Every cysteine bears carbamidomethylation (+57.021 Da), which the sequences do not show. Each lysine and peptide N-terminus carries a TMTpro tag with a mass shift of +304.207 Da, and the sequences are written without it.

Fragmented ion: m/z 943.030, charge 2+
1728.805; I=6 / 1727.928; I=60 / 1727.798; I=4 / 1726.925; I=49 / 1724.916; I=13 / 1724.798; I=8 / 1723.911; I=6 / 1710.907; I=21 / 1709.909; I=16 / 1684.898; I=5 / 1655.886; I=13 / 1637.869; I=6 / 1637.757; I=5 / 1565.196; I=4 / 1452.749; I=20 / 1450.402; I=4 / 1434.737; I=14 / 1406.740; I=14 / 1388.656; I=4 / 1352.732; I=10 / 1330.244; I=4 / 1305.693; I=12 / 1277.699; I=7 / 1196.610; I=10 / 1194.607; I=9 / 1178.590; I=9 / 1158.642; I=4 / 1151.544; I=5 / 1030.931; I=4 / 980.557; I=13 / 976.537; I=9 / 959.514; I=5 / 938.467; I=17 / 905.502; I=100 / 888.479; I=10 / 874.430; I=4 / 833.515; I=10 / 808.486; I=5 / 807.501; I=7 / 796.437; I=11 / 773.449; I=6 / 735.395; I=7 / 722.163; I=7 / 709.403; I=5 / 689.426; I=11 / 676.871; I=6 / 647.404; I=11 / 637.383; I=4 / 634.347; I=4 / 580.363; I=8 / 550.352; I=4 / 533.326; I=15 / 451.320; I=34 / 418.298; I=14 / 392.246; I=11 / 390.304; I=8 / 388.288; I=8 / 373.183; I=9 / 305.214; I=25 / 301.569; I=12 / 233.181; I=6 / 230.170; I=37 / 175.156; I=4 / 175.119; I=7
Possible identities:
* IDRTDAISEEK	high, 99%
Molecular formula: C68[13C]14H139N17[15N]4O28
Monoisotopic mass: 1884.0450 Da
Explained intensity: 44%
Cleavages seen: 9 of 10
Source protein: small monomeric GTPase (Sar1a, A0A8I5ZTV6)
Protein's organism: Rattus norvegicus
Observed mass: 1884.045 Da
Peaks accounted for: 305.214: whole tag | 373.183: int. DRT | 390.304: a1 | 418.298: b1 | 451.320: y1 | 533.326: b2 | 580.363: y2 | 676.871: y9++ | 689.426: b3 | 709.403: y3 | 773.449: b4-NH3 | 796.437: y4 | 888.479: b5-NH3 | 905.502: b5 | 959.514: b6-NH3 | 976.537: b6 | 980.557: y6 | 1158.642: b8-H2O | 1277.699: a9 | 1305.693: b9 | 1352.732: y9 | 1406.740: a10 | 1434.737: b10

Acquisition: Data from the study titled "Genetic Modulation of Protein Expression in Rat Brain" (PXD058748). The sample under study is from Rattus norvegicus. Experimental condition: material: whole brain. Proteins were proteolysed with trypsin. Acquired on Orbitrap Fusion with HCD.